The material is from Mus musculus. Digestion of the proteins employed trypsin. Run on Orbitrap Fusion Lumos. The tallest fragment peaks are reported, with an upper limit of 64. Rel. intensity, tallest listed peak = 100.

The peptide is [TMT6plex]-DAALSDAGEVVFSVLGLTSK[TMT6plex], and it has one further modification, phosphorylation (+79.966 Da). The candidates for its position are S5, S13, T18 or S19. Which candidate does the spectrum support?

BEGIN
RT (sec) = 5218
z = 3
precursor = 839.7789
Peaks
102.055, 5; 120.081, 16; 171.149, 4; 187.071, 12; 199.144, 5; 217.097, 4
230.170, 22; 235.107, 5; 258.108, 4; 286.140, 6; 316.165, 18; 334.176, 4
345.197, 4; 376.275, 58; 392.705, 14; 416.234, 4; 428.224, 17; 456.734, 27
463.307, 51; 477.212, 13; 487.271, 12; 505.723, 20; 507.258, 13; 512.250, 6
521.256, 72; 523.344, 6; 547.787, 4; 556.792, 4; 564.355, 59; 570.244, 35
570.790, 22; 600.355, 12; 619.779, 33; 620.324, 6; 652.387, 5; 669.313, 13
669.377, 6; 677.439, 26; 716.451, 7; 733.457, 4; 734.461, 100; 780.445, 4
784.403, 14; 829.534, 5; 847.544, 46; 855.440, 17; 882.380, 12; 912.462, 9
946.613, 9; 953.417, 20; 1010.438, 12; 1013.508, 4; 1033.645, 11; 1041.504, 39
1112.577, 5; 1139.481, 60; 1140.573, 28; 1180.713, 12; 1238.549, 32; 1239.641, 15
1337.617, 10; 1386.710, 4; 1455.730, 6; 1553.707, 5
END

S5 is the modified position, so the peptide reads [TMT6plex]-DAALS[Phospho]DAGEVVFSVLGLTSK[TMT6plex]. Localization to S5 is in line with b7 at 953.417, b9 at 1139.481 and b10 at 1238.549; localization to S13 is not. y3 at 564.355, y5 at 734.461 and b9 at 1139.481: consistent with S5, not with T18. There is a fit between y3 at 564.355, y5 at 734.461 and b9 at 1139.481 and S5, and none between y3 at 564.355, y5 at 734.461 and b9 at 1139.481 and S19.

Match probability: 99%
Labelled peaks: 102.055: immonium E, 120.081: immonium F, 171.149: int. VV-CO, 187.071: int. DA, 199.144: int. VV, 217.097: int. FS-H2O, 230.170: cleaved tag, 235.107: int. FS, 258.108: int. AGE, 286.140: int. GEV, 316.165: int. VFS-H2O, 334.176: int. VFS, 345.197: b1, 376.275: y1, 416.234: b2, 463.307: y2, 487.271: b3, 564.355: y3, 600.355: b4, 669.377: b5-H3PO4, 677.439: y4, 716.451: y5-H2O, 734.461: y5, 784.403: b6-H3PO4, 829.534: y6-H2O, 847.544: y6, 855.440: b7-H3PO4, 882.380: b6, 912.462: b8-H3PO4, 946.613: y7, 953.417: b7, 1010.438: b8, 1033.645: y8, 1041.504: b9-H3PO4, 1139.481: b9, 1140.573: b10-H3PO4, 1180.713: y9, 1238.549: b10, 1239.641: b11-H3PO4, 1337.617: b11, 1386.710: b12-H3PO4, 1553.707: b13-H2O